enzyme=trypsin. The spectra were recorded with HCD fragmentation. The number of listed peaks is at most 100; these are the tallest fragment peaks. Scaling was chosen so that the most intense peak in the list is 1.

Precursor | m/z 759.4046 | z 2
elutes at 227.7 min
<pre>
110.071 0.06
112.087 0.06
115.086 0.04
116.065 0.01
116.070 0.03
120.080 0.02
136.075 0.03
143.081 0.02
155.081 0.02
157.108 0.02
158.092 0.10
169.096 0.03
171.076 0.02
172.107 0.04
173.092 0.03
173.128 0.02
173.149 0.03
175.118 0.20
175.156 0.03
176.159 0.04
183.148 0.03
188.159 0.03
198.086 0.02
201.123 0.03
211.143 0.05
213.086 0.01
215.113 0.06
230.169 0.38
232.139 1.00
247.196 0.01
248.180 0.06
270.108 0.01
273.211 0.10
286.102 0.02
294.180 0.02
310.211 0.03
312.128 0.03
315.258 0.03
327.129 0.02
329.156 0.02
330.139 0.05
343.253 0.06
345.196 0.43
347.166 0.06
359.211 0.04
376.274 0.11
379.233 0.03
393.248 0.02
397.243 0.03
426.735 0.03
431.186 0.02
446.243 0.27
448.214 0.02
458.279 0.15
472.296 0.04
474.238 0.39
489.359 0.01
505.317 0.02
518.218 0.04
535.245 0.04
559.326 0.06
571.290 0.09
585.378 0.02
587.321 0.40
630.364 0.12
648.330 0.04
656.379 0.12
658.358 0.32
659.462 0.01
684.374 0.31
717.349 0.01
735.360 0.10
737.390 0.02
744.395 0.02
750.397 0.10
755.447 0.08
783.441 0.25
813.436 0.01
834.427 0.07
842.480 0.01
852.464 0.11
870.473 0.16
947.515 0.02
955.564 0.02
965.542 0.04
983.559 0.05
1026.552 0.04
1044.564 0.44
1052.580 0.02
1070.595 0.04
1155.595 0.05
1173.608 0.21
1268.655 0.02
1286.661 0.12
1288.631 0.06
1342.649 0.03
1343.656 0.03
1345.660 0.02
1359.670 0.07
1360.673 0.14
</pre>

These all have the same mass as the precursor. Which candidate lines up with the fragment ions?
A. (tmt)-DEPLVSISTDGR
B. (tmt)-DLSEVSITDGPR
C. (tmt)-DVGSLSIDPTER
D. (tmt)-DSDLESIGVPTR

A - (tmt)-DEPLVSISTDGR. Totals of matched b and y ions: 20 for A, 5 for B, 3 for C and 4 for D.

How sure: near certain, 99%
Peak identities: R-NH3 immonium = 112.087, y(1)-H2O = 157.108, y(1)-NH3 = 158.092, SI-CO internal = 173.128, y(1) = 175.118, PL-CO internal = 183.148, SI internal = 201.123, PL internal = 211.143, y(2)-NH3 = 215.113, tag ion = 230.169, y(2) = 232.139, PLV internal = 310.211, y(3)-H2O = 329.156, y(3)-NH3 = 330.139, b(1) = 345.196, y(3) = 347.166, PLVS internal = 397.243, y(4)-NH3 = 431.186, a(2) = 446.243, y(4) = 448.214, b(2) = 474.238, y(5)-NH3 = 518.218, y(5) = 535.245, b(3) = 571.290, y(6) = 648.330, a(4) = 656.379, b(4) = 684.374, y(7)-H2O = 717.349, y(7) = 735.360, prec-H2O²⁺ = 750.397, a(5) = 755.447, b(5) = 783.441, y(8) = 834.427, a(6) = 842.480, b(6)-H2O = 852.464, b(6) = 870.473, y(9) = 947.515, a(7) = 955.564, b(7)-H2O = 965.542, b(7) = 983.559, y(10)-H2O = 1026.552, y(10) = 1044.564, b(8)-H2O = 1052.580, b(8) = 1070.595, y(11)-H2O = 1155.595, y(11) = 1173.608, b(10)-H2O = 1268.655, b(10) = 1286.661